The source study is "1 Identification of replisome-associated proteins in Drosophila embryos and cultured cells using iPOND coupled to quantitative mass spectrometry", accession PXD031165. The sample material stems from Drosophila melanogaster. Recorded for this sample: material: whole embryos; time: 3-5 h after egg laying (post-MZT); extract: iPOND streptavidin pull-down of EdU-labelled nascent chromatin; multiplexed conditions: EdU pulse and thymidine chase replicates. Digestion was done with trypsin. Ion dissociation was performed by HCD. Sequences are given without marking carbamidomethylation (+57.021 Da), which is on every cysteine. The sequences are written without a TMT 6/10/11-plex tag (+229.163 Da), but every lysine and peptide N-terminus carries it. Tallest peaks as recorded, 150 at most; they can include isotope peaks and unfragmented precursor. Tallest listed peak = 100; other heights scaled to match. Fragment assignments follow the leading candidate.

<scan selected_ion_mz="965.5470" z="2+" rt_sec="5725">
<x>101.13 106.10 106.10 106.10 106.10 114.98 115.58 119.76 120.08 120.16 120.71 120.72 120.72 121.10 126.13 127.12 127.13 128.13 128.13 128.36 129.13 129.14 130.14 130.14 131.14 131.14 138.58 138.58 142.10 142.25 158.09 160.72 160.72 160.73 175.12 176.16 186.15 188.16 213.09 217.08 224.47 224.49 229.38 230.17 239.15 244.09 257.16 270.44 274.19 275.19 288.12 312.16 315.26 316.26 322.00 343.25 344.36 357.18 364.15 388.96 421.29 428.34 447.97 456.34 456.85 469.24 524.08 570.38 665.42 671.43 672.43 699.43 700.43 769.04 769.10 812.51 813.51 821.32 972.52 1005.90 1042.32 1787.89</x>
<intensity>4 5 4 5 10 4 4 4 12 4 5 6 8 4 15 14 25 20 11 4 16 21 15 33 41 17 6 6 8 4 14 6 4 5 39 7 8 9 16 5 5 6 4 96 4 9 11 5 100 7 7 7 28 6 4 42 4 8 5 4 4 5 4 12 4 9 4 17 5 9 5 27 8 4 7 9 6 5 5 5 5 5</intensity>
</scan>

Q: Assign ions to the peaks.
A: {"120.08": "immonium F", "126.13": "reporter", "127.12": "reporter", "127.13": "reporter", "128.13": "reporter", "128.13": "reporter", "129.13": "reporter", "129.14": "reporter", "130.14": "reporter", "130.14": "reporter", "131.14": "reporter", "131.14": "reporter", "158.09": "y1-NH3", "175.12": "y1", "213.09": "int(PD)", "217.08": "int(SE)", "230.17": "tag ion", "244.09": "int(NE)", "257.16": "y2-NH3", "274.19": "y2", "275.19": "y2 M+1", "288.12": "int(SEA)", "312.16": "int(VPD)", "315.26": "a1", "316.26": "a1 M+1", "343.25": "b1", "357.18": "int(INE)", "364.15": "int(FSE)", "428.34": "a2", "456.34": "b2", "469.24": "y4-NH3", "570.38": "b3", "671.43": "a4", "672.43": "a4 M+1", "699.43": "b4", "700.43": "b4 M+1", "812.51": "b5", "813.51": "b5 M+1"}

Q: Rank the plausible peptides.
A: LINEIFSEAVVPDVR
Confidence in the match: 99%

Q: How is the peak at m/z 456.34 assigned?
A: m/z 456.34 is labelled b2, which refers to the first 2 residues (LI), charge 1+.

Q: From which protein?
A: Brahma-associated protein 111kD (Bap111, Q9BIW6), residues 227 to 241.

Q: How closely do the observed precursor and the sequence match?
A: Theory gives m/z 965.5460; the error is then +1.1 ppm.